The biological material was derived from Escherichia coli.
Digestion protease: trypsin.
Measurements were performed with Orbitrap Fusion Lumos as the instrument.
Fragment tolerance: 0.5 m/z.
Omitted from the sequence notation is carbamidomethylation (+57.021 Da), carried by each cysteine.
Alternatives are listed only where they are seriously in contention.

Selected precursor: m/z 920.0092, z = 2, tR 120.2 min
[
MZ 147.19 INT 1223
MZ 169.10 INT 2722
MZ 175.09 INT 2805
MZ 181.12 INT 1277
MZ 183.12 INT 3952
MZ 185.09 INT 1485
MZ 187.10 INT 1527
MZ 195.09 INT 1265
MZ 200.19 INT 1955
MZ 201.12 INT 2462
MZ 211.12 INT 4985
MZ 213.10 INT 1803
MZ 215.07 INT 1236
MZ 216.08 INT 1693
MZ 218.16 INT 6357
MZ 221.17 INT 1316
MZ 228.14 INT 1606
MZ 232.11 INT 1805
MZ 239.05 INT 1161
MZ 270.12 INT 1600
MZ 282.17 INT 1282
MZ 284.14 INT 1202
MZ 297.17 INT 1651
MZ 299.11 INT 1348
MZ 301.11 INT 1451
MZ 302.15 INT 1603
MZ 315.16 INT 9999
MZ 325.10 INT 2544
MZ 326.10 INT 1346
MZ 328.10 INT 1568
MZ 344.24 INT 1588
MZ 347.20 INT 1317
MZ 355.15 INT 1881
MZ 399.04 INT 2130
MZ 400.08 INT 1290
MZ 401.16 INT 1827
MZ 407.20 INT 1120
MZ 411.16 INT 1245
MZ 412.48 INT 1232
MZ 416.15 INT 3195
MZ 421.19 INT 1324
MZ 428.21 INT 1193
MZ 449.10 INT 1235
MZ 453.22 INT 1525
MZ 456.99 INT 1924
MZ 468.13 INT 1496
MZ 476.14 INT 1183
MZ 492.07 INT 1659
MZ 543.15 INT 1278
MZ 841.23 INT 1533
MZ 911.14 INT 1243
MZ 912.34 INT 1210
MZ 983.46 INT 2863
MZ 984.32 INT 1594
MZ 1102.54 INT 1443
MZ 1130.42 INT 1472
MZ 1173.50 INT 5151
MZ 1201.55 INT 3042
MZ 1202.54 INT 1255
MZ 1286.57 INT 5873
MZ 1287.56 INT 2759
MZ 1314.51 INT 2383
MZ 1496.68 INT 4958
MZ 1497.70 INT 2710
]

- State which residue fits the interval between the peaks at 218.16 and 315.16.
  For a gap of 97.00, the match is proline (P), with residue mass 97.05.

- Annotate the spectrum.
  147.19 → y(1) +K
218.16 → y(2) +A
315.16 → y(3) +P
428.21 → y(4) +L
301.11 → b(3) +SGR
416.15 → b(4) +D
983.46 → b(10)
1130.42 → b(11) +F
1201.55 → b(12) +A
1314.51 → b(13) +L
200.19 → y(2)-H2O
201.12 → y(2)-NH3
297.17 → y(3)-H2O
411.16 → y(4)-NH3
284.14 → b(3)-NH3
399.04 → b(4)-NH3
1102.54 → a(11)
911.14 → prec-H2O^2
984.32 → b(10) iso1
1202.54 → b(12) iso1

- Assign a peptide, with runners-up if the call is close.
  SGRDPISQAAFALPLPAK
Confidence in the match: 99%
Lower-ranked matches: none found

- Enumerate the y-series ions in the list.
  y1, y2, y3 and y4.

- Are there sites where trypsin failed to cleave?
  1, namely after R3.

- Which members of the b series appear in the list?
  b3, b4, b10, b11, b12 and b13.